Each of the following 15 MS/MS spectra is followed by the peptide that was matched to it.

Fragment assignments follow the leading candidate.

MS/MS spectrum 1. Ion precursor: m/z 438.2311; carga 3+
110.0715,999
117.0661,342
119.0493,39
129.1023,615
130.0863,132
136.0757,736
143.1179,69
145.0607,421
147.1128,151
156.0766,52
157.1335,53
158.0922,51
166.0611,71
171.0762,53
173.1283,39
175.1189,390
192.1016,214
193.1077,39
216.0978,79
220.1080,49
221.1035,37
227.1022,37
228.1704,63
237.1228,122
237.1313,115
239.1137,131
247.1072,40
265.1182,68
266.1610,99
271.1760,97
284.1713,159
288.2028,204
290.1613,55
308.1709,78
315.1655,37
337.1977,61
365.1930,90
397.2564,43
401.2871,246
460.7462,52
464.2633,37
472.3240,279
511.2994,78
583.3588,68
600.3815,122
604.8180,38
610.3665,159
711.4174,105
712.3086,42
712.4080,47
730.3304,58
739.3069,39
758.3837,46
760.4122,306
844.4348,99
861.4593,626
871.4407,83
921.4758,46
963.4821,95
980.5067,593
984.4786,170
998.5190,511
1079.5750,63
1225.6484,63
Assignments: y1 +R at 175.1189, y2 +I at 288.2028, y3 +I at 401.2871, y4 +A at 472.3240, y5 +Q at 600.3815, y6 +C[Carbamidomethyl] at 760.4122, y7 +T at 861.4593, y8 +H at 998.5190, y11 +GAV at 1225.6484, b2 +SG at 145.0607, b3 +A at 216.0978, b4 +V at 315.1655, y1-NH3 at 158.0922, y2-NH3 at 271.1760, y5-NH3 at 583.3588, y7-NH3 at 844.4348, y8-H2O at 980.5067, y9-H2O at 1079.5750, y11-NH3 2+ at 604.8180, a2 at 117.0661, int(HT-H2O) at 221.1035, int(HT) at 239.1137, int(AVH) at 308.1709, int(GAVH) at 365.1930, imm(H) at 110.0715
Call: SGAVHTC[Carbamidomethyl]QAIIR
Estimated probability: 0.99
Not ruled out: none
Modified residues: carbamidomethylation on C7; Calculated monoisotopic mass: 1311.6718 Da; Bond coverage: 11 of 11; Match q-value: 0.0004; Measured neutral mass: 1311.671 Da

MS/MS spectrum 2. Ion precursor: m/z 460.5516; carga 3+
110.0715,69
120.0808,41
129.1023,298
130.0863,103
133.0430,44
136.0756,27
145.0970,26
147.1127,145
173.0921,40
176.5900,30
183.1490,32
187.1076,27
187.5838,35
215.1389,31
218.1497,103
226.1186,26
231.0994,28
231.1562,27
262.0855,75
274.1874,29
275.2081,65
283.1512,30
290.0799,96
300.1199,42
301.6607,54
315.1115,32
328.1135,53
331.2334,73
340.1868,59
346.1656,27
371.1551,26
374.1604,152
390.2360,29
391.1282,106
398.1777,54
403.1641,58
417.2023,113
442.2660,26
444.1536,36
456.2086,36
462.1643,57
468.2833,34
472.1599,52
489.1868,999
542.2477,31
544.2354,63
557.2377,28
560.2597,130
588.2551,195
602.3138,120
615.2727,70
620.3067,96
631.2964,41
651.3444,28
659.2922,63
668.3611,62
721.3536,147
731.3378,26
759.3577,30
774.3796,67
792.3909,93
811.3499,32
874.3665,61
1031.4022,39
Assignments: y1 +K at 147.1127, y2 +A at 218.1497, y3 +I at 331.2334, y5 +C[Carbamidomethyl]E at 620.3067, y6 +T at 721.3536, y7 +A at 792.3909, b3 +RGC[Carbamidomethyl] at 374.1604, b3 2+ at 187.5838, b4 +D at 489.1868, b5 +V at 588.2551, b6 +A at 659.2922, y1-H2O at 129.1023, y1-NH3 at 130.0863, y4-H2O at 442.2660, y7-H2O at 774.3796, b4-NH3 at 472.1599, b9-H2O at 1031.4022, a3 at 346.1656, a5 at 560.2597, a6 at 631.2964, int(AT-CO) at 145.0970, int(AT) at 173.0921, int(TC[Carbamidomethyl]) at 262.0855, int(C[Carbamidomethyl]E) at 290.0799, int(TC[Carbamidomethyl]E) at 391.1282, int(C[Carbamidomethyl]EI) at 403.1641, int(ATC[Carbamidomethyl]E) at 462.1643, imm(C(cam)) at 133.0430
Call: RGC[Carbamidomethyl]DVATC[Carbamidomethyl]EIAK
Estimated probability: 0.99
Not ruled out: none
Modified residues: carbamidomethylation on C3 and carbamidomethylation on C8; Calculated monoisotopic mass: 1378.6333 Da; Bond coverage: 8 of 11; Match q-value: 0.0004; Measured neutral mass: 1378.633 Da

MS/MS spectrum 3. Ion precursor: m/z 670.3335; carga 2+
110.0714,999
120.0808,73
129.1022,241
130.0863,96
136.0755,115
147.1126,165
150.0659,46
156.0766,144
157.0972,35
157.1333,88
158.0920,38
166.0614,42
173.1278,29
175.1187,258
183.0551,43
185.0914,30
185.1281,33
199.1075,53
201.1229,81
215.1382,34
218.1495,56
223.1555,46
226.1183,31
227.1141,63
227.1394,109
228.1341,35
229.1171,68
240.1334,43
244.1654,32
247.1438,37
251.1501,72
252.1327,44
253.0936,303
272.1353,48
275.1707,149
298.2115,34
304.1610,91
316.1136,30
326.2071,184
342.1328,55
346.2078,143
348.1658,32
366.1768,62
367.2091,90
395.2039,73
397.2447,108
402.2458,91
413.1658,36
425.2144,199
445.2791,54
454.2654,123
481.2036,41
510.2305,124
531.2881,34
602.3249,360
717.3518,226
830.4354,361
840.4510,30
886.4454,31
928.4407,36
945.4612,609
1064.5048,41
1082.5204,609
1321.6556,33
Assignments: y1 +R at 175.1187, y3 +IN at 402.2458, y4 +E at 531.2881, y5 +A at 602.3249, y6 +D at 717.3518, y7 +I at 830.4354, y8 +D at 945.4612, y9 +H at 1082.5204, b4 at 395.2039, b5 +D at 510.2305, y1-NH3 at 158.0920, y2-NH3 at 272.1353, y8-NH3 at 928.4407, y9-H2O at 1064.5048, b3-H2O at 240.1334, a4 at 367.2091, int(SI-CO) at 173.1278, int(SI) at 201.1229, int(IH-CO) at 223.1555, int(IN) at 228.1341, int(DI) at 229.1171, int(IH) at 251.1501, int(HD) at 253.0936, int(DAE) at 316.1136, int(IHD) at 366.1768, int(HDID) at 481.2036, imm(H) at 110.0714
Call: GSIHDIDAEINR
Estimated probability: 0.99
Not ruled out: none
Modified residues: none; Calculated monoisotopic mass: 1338.6528 Da; Bond coverage: 8 of 11; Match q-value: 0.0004; Measured neutral mass: 1338.652 Da

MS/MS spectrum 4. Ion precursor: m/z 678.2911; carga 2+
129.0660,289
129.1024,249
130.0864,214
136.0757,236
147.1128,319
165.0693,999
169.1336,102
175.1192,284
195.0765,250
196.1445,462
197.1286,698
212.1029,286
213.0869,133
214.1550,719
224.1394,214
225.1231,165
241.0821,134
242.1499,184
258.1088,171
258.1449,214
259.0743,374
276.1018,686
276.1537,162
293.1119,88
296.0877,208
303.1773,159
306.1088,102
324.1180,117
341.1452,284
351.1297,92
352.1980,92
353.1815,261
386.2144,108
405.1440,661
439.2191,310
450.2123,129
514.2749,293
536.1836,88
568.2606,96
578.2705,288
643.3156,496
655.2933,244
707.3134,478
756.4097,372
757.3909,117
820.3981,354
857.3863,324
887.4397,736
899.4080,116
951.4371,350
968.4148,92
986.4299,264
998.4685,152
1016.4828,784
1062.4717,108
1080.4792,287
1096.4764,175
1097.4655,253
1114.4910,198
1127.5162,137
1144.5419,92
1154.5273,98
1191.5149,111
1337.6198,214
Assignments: y1 +R at 175.1192, y2 +Q at 303.1773, y3 +M[Oxidation] at 450.2123, y4 +Q at 578.2705, y5 +E at 707.3134, y6 +L at 820.3981, y7 +M at 951.4371, y8 +E at 1080.4792, b2 +M[Oxidation]Q at 276.1018, b3 +E at 405.1440, b4 +M at 536.1836, y3-CH4SO at 386.2144, y4-CH4SO at 514.2749, y5-CH4SO at 643.3156, y7-CH4SO at 887.4397, y8-CH4SO at 1016.4828, y8-H2O at 1062.4717, y9-CH4SO at 1144.5419, y9-NH3 at 1191.5149, b2-CH4SO at 212.1029, b2-NH3 at 259.0743, b3-CH4SO at 341.1452
Call: M[Oxidation]QEMLEQM[Oxidation]QR
Estimated probability: 0.99
Not ruled out: none
Modified residues: oxidation on M1 and oxidation on M8; Calculated monoisotopic mass: 1354.5679 Da; Bond coverage: 8 of 9; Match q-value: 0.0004; Measured neutral mass: 1354.568 Da

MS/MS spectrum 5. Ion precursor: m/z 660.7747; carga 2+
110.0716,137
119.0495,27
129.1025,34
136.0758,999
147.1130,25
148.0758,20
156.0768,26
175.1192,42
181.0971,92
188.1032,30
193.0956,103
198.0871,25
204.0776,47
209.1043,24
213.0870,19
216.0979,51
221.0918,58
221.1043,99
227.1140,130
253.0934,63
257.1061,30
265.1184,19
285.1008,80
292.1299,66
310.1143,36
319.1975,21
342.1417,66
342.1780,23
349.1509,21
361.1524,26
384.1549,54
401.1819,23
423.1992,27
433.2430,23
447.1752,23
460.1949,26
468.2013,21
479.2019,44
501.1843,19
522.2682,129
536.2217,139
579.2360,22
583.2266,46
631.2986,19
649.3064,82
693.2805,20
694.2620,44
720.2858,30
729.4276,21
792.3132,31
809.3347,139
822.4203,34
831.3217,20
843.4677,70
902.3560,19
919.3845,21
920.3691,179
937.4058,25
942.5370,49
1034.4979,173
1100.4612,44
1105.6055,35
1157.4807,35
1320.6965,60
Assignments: y2 +HA at 227.1140, y3 +D at 342.1417, y4 +H at 479.2019, y5 +G at 536.2217, y6 +L at 649.3064, y7 +C[Carbamidomethyl] at 809.3347, y8 +Q at 937.4058, y9 +Y at 1100.4612, y10 +G at 1157.4807, y10 2+ at 579.2360, b2 +YG at 221.0918, b3 +Y at 384.1549, y2-H2O at 209.1043, y6-H2O at 631.2986, y8-H2O at 919.3845, y8-NH3 at 920.3691, y8-H2O 2+ at 460.1949, a2 at 193.0956, int(HD) at 253.0934, int(YQ) at 292.1299, int(GHD) at 310.1143, int(GYQ) at 349.1509, int(LGHD) at 423.1992, int(GHDH) at 447.1752, int(C[Carbamidomethyl]LGH) at 468.2013, imm(H) at 110.0716, imm(Y) at 136.0758
Call: YGYQC[Carbamidomethyl]LGHDHA
Estimated probability: 0.99
Not ruled out: none
Modified residues: carbamidomethylation on C5; Calculated monoisotopic mass: 1319.5353 Da; Bond coverage: 9 of 10; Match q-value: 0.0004; Measured neutral mass: 1319.535 Da

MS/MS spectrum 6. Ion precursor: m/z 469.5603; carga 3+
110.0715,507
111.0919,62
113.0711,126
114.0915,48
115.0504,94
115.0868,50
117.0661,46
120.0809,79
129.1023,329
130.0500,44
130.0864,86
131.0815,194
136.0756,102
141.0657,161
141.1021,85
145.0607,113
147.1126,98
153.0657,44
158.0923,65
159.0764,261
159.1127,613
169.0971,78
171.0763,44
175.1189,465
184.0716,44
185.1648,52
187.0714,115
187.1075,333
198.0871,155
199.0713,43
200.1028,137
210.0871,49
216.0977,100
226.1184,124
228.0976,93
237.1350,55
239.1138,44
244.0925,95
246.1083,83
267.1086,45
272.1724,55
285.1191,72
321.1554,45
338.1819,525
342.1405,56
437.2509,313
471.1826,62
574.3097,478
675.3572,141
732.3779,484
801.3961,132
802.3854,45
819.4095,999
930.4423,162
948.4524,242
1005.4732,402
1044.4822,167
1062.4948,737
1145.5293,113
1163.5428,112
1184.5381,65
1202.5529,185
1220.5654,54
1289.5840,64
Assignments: y1 +R at 175.1189, y2 +Y at 338.1819, y3 +V at 437.2509, y4 +H at 574.3097, y5 +T at 675.3572, y6 +G at 732.3779, y7 +S at 819.4095, y8 +E at 948.4524, y9 +G at 1005.4732, y10 +G at 1062.4948, y11 +T at 1163.5428, y12 +G at 1220.5654, b2 +VS at 187.1075, y1-NH3 at 158.0923, y2-NH3 at 321.1554, y7-H2O at 801.3961, y7-NH3 at 802.3854, y8-H2O at 930.4423, y10-H2O at 1044.4822, y11-H2O at 1145.5293, y12-H2O at 1202.5529, y13-H2O at 1289.5840, b2-H2O at 169.0971, b3-H2O at 226.1184, a2 at 159.1127, int(GG) at 115.0504, int(SG-CO) at 117.0661, int(GT-CO) at 131.0815, int(GT-H2O) at 141.0657, int(SG) at 145.0607, int(GT) at 159.0764, int(GE) at 187.0714, int(GTG-H2O) at 198.0871, int(GTG) at 216.0977, int(SGT-H2O) at 228.0976, int(HV) at 237.1350, int(TH) at 239.1138, int(GGE) at 244.0925, int(SGT) at 246.1083, imm(H) at 110.0715, imm(Y) at 136.0756
Call: VSGTGGESGTHVYR
Estimated probability: 0.99
Not ruled out: none
Modified residues: none; Calculated monoisotopic mass: 1405.6586 Da; Bond coverage: 12 of 13; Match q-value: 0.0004; Measured neutral mass: 1405.659 Da

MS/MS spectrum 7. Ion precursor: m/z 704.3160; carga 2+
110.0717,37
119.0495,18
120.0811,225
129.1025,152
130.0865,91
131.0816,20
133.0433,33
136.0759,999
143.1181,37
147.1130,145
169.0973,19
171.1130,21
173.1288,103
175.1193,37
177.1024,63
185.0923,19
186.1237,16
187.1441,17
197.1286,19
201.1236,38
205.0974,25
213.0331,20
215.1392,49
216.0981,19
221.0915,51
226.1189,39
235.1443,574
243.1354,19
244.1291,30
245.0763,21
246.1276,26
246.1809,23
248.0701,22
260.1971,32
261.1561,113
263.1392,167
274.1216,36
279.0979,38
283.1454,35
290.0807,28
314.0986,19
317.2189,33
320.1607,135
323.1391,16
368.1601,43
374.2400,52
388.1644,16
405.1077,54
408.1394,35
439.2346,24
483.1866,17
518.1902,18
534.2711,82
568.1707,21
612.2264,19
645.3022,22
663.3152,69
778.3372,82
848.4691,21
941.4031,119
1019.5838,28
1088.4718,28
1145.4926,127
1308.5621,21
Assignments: y1 +K at 147.1130, y2 +N at 261.1561, y3 +L at 374.2400, y4 +C[Carbamidomethyl] at 534.2711, y5 +E at 663.3152, y6 +D at 778.3372, y7 +Y at 941.4031, y8 +F at 1088.4718, y9 +G at 1145.4926, y10 +Y at 1308.5621, b2 +VY at 263.1392, b3 +G at 320.1607, y1-H2O at 129.1025, y1-NH3 at 130.0865, y2-NH3 at 244.1291, y5-H2O at 645.3022, a2 at 235.1443, int(GF-CO) at 177.1024, int(GF) at 205.0974, int(YG) at 221.0915, int(DE) at 245.0763, int(C[Carbamidomethyl]L-CO) at 246.1276, int(C[Carbamidomethyl]L) at 274.1216, int(YD) at 279.0979, int(EC[Carbamidomethyl]) at 290.0807, int(YGF) at 368.1601, int(C[Carbamidomethyl]LN) at 388.1644, int(DEC[Carbamidomethyl]) at 405.1077, int(YDE) at 408.1394, int(GFYD) at 483.1866, int(DEC[Carbamidomethyl]L) at 518.1902, int(YDEC[Carbamidomethyl]) at 568.1707, imm(F) at 120.0811, imm(C(cam)) at 133.0433, imm(Y) at 136.0759
Call: VYGFYDEC[Carbamidomethyl]LNK
Estimated probability: 0.99
Not ruled out: none
Modified residues: carbamidomethylation on C8; Calculated monoisotopic mass: 1406.6177 Da; Bond coverage: 10 of 10; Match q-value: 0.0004; Measured neutral mass: 1406.617 Da

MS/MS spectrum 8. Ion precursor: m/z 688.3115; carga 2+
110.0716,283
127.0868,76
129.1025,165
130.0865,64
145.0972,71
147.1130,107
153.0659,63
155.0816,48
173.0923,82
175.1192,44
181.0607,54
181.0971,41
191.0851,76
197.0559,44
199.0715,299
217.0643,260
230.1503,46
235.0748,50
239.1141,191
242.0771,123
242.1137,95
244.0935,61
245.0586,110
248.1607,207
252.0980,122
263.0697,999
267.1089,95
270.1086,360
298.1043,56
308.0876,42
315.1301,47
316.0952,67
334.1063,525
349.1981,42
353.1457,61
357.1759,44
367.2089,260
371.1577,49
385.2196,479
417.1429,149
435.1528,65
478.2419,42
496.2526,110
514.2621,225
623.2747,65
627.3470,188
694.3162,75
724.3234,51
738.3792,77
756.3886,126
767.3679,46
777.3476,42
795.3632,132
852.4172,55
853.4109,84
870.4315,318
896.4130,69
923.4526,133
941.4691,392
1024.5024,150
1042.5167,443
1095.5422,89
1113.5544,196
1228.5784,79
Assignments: y1 +K at 147.1130, y2 +T at 248.1607, y3 +H at 385.2196, y4 +E at 514.2621, y5 +L at 627.3470, y6 +E at 756.3886, y7 +N at 870.4315, y8 +A at 941.4691, y9 +T at 1042.5167, y10 +A at 1113.5544, y11 +D at 1228.5784, b2 +M[Oxidation]D at 263.0697, b3 +A at 334.1063, b4 +T at 435.1528, y1-H2O at 129.1025, y1-NH3 at 130.0865, y2-H2O at 230.1503, y3-H2O at 367.2089, y4-H2O at 496.2526, y6-H2O at 738.3792, y7-H2O at 852.4172, y7-NH3 at 853.4109, y8-H2O at 923.4526, y9-H2O at 1024.5024, y10-H2O at 1095.5422, b2-CH4SO at 199.0715, b2-H2O at 245.0586, b3-CH4SO at 270.1086, b3-H2O at 316.0952, b4-CH4SO at 371.1577, b4-H2O at 417.1429, a2 at 235.0748, int(AT-CO) at 145.0972, int(AT-H2O) at 155.0816, int(AT) at 173.0923, int(HT) at 239.1141, int(NE) at 244.0935, int(EH) at 267.1089, int(ANE) at 315.1301, int(NEL) at 357.1759, imm(H) at 110.0716
Call: M[Oxidation]DATANELEHTK
Estimated probability: 0.99
Not ruled out: none
Modified residues: oxidation on M1; Calculated monoisotopic mass: 1374.6085 Da; Bond coverage: 11 of 11; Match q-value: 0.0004; Measured neutral mass: 1374.608 Da

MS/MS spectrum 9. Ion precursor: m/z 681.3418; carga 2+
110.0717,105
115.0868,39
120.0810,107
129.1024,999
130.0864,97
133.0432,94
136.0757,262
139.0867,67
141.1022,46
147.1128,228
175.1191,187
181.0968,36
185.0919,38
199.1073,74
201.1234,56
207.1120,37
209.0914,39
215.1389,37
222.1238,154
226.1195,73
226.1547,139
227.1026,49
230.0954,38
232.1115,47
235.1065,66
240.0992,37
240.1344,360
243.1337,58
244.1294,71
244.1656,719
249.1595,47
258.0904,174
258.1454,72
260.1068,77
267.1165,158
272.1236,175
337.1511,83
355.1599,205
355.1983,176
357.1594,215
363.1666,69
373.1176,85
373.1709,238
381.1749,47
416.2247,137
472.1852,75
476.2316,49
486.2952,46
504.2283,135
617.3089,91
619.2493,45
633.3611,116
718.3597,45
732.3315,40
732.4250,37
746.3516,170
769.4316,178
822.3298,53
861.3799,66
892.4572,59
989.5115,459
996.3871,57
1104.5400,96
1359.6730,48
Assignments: y1 +K at 147.1128, y2 +P at 244.1656, y4 +LE at 486.2952, y5 +F at 633.3611, y6 +V at 732.4250, y7 +C[Carbamidomethyl] at 892.4572, y8 +P at 989.5115, y9 +D at 1104.5400, b2 +EK at 258.1454, b3 +D at 373.1709, y1-H2O at 129.1024, y1-NH3 at 130.0864, y2-H2O at 226.1547, y3-H2O at 355.1983, b2-H2O at 240.1344, b3-H2O at 355.1599, int(PC[Carbamidomethyl]V) at 357.1594, int(DPC[Carbamidomethyl]) at 373.1176, int(DPC[Carbamidomethyl]V) at 472.1852, int(PC[Carbamidomethyl]VF) at 504.2283, int(PC[Carbamidomethyl]VFL) at 617.3089, int(PC[Carbamidomethyl]VFLE) at 746.3516, imm(F) at 120.0810, imm(C(cam)) at 133.0432
Call: EKDPC[Carbamidomethyl]VFLEPK
Estimated probability: 0.99
Not ruled out: none
Modified residues: carbamidomethylation on C5; Calculated monoisotopic mass: 1360.6697 Da; Bond coverage: 8 of 10; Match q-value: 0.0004; Measured neutral mass: 1360.669 Da

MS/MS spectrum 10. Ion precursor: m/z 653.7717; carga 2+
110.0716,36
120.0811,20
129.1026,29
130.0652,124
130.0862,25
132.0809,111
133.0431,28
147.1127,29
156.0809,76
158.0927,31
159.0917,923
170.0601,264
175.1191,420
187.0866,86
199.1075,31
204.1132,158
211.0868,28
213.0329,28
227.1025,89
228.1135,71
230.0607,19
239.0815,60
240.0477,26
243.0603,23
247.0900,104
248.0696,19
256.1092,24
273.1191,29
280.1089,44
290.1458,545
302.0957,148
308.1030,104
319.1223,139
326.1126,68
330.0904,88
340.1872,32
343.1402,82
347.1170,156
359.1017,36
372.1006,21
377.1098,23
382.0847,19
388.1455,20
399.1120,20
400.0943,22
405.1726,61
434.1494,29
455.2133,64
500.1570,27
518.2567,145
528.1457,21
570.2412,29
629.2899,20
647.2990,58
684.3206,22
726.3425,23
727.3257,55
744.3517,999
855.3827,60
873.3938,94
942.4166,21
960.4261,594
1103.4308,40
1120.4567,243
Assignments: y1 +R at 175.1191, y2 +D at 290.1458, y3 +D at 405.1726, y4 +L at 518.2567, y5 +E at 647.2990, y6 +P at 744.3517, y7 +E at 873.3938, y8 +S at 960.4261, y9 +C[Carbamidomethyl] at 1120.4567, b2 +WC[Carbamidomethyl] at 347.1170, b3 +S at 434.1494, y1-NH3 at 158.0927, y2-NH3 at 273.1191, y3-NH3 at 388.1455, y5-H2O at 629.2899, y6-H2O at 726.3425, y6-NH3 at 727.3257, y7-H2O at 855.3827, y8-H2O at 942.4166, y9-NH3 at 1103.4308, a2 at 319.1223, int(EP-CO) at 199.1075, int(EP) at 227.1025, int(C[Carbamidomethyl]S-H2O) at 230.0607, int(C[Carbamidomethyl]S) at 248.0696, int(PEL) at 340.1872, int(C[Carbamidomethyl]SE-H2O) at 359.1017, int(C[Carbamidomethyl]SE) at 377.1098, int(PELD) at 455.2133, int(PELDD) at 570.2412, imm(C(cam)) at 133.0431, imm(W) at 159.0917
Call: WC[Carbamidomethyl]SEPELDDR
Estimated probability: 0.99
Not ruled out: none
Modified residues: carbamidomethylation on C2; Calculated monoisotopic mass: 1305.5296 Da; Bond coverage: 9 of 9; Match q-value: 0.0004; Protein match: Cytochrome c1, heme protein, mitochondrial (LOC126910667, A0A2H1WKT8); Position in protein: 274-283; Taxon: Spodoptera frugiperda; Measured neutral mass: 1305.529 Da

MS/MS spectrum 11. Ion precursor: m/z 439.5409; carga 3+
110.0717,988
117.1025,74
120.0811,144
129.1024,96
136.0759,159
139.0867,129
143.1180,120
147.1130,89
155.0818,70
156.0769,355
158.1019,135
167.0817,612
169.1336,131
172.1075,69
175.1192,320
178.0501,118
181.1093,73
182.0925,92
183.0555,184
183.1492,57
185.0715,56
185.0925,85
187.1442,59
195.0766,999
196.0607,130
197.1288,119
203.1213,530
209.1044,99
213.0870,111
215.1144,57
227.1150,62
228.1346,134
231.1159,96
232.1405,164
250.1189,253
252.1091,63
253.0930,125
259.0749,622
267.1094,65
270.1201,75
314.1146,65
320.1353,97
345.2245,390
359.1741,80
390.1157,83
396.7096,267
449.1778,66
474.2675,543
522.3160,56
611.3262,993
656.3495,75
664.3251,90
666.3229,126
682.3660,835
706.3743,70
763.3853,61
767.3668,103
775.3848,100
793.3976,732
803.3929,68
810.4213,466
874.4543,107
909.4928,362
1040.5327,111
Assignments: y1 +R at 175.1192, y2 +G at 232.1405, y3 +L at 345.2245, y4 +E at 474.2675, y5 +H at 611.3262, y6 +A at 682.3660, y7 +Q at 810.4213, y8 +V at 909.4928, y9 +M at 1040.5327, y2-NH3 at 215.1144, y7-NH3 at 793.3976, y7-H2O 2+ at 396.7096, b2-CH4SO at 213.0870, b2-H2O at 259.0749, b3-H2O at 390.1157, int(AH-CO) at 181.1093, int(MV-CO) at 203.1213, int(AH) at 209.1044, int(VQ) at 228.1346, int(MV) at 231.1159, int(HE) at 267.1094, int(MVQ) at 359.1741, imm(H) at 110.0717
Call: EM[Oxidation]MVQAHELGR
Estimated probability: 0.95
Not ruled out: none
Modified residues: oxidation on M2; Calculated monoisotopic mass: 1315.6013 Da; Bond coverage: 9 of 10; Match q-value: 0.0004; Measured neutral mass: 1315.601 Da

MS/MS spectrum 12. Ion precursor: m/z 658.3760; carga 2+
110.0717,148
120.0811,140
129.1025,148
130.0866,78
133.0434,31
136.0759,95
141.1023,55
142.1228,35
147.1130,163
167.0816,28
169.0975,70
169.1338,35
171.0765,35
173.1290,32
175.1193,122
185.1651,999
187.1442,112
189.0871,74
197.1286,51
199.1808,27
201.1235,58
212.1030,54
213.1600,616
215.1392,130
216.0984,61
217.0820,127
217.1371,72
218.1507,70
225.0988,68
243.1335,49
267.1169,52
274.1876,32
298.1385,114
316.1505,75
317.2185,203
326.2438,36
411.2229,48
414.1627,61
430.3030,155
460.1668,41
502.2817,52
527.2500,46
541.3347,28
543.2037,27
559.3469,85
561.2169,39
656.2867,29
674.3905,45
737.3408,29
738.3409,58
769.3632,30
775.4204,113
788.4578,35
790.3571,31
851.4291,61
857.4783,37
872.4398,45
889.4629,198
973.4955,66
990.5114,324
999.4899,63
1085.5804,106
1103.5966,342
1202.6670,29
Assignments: y1 +K at 147.1130, y3 +GL at 317.2185, y4 +I at 430.3030, y5 +E at 559.3469, y7 +TD at 775.4204, y8 +N at 889.4629, y9 +T at 990.5114, y10 +L at 1103.5966, y11 +V at 1202.6670, b2 +IV at 213.1600, b3 +L at 326.2438, b5 +TN at 541.3347, y1-H2O at 129.1025, y1-NH3 at 130.0866, y8-NH3 at 872.4398, y10-H2O at 1085.5804, a2 at 185.1651, int(LT-CO) at 187.1442, int(TD-CO) at 189.0871, int(LT-H2O) at 197.1286, int(LT) at 215.1392, int(TN) at 216.0984, int(TD) at 217.0820, int(EI) at 243.1335, int(NTDE) at 460.1668
Call: IVLTNTDEIGLK
Estimated probability: 0.99
Not ruled out: none
Modified residues: none; Calculated monoisotopic mass: 1314.7395 Da; Bond coverage: 9 of 11; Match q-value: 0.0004; Measured neutral mass: 1314.737 Da

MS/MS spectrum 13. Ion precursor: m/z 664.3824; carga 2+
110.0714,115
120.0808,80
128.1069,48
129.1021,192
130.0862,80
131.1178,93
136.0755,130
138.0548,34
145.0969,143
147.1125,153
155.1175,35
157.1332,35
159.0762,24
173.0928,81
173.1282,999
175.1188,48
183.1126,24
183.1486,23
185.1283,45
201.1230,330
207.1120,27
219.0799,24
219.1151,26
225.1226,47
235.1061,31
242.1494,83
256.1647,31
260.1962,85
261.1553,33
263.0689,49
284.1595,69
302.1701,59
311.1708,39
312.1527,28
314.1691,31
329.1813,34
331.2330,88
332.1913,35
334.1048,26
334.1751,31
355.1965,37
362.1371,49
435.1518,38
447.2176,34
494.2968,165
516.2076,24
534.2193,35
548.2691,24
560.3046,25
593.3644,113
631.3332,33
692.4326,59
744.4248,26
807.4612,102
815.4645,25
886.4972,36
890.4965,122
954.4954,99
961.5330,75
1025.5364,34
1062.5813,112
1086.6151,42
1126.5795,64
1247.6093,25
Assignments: y1 +K at 147.1125, y2 +N at 261.1553, y3 +A at 332.1913, y4 +D at 447.2176, y5 +L at 560.3046, y6 +A at 631.3332, y7 +L at 744.4248, y8 +A at 815.4645, y9 +A at 886.4972, y11 +SL at 1086.6151, b2 +LQ at 242.1494, b3 +S at 329.1813, y1-H2O at 129.1021, y1-NH3 at 130.0862, b2-NH3 at 225.1226, b3-H2O at 311.1708, b3-NH3 at 312.1527
Call: LQSLAALALDANK
Estimated probability: 0.99
Not ruled out: none
Modified residues: none; Calculated monoisotopic mass: 1326.7507 Da; Bond coverage: 11 of 12; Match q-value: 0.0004; Measured neutral mass: 1326.750 Da

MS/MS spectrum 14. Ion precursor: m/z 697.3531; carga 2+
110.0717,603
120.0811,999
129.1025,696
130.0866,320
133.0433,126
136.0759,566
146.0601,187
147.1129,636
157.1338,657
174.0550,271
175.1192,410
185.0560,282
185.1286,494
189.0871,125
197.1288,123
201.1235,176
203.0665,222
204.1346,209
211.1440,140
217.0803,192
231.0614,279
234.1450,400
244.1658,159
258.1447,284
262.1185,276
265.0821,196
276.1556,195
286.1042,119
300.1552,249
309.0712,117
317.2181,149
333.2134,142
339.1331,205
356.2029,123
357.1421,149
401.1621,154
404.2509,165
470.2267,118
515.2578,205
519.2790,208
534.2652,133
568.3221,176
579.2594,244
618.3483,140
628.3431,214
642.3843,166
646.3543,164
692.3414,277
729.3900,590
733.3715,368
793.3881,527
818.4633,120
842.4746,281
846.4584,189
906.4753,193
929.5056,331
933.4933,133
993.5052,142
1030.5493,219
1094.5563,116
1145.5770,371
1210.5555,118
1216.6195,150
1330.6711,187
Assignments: y1 +R at 175.1192, y4 +EM[Oxidation]Q at 579.2594, y5 +L at 692.3414, y6 +T at 793.3881, y7 +L at 906.4753, y8 +S at 993.5052, y9 +T at 1094.5563, b2 +IA at 185.1286, b3 +D at 300.1552, y4-CH4SO at 515.2578, y5-CH4SO at 628.3431, y6-CH4SO at 729.3900, y7-CH4SO at 842.4746, y8-CH4SO at 929.5056, y9-CH4SO at 1030.5493, y10-CH4SO at 1145.5770, y11-CH4SO at 1216.6195, b5-H2O at 470.2267, a2 at 157.1338
Call: IADTSLTLEM[Oxidation]QR
Estimated probability: 0.99
Not ruled out: none
Modified residues: oxidation on M10; Calculated monoisotopic mass: 1392.6919 Da; Bond coverage: 8 of 11; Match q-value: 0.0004; Protein match: Ubiquitin carboxyl-terminal hydrolase (LOC118277891, A0A9R0DZJ9); Position in protein: 370-381; Taxon: Spodoptera frugiperda; Measured neutral mass: 1392.692 Da

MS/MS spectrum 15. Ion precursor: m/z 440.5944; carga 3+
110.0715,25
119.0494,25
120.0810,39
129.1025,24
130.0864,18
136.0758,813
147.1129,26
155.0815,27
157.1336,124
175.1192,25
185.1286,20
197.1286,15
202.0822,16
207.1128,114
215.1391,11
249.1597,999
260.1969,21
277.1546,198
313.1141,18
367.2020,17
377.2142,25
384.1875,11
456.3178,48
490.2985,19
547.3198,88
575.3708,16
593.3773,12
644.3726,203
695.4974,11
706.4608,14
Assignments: y1 +K at 147.1129, y2 +L at 260.1969, y4 +PV at 456.3178, y5 +H at 593.3773, y6 +I at 706.4608, b2 +AI at 185.1286, y1-H2O at 129.1025, y1-NH3 at 130.0864, a2 at 157.1336, imm(H) at 110.0715
Call: AIESNVIHPVLK
Estimated probability: 0.90
Not ruled out: none
Modified residues: none; Calculated monoisotopic mass: 1318.7609 Da; Bond coverage: 6 of 11; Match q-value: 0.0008; Measured neutral mass: 1318.761 Da

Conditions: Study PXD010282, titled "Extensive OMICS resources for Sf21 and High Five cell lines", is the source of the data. The study's record names Spodoptera frugiperda and Trichoplusia ni. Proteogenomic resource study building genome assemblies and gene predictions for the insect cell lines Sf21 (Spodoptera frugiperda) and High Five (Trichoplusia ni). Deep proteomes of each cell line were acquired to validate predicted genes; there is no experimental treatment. Proteins were subjected to digestion with trypsin. The peak lists were processed by MaxQuant, which moves fragments of known charge to their 1+ m/z.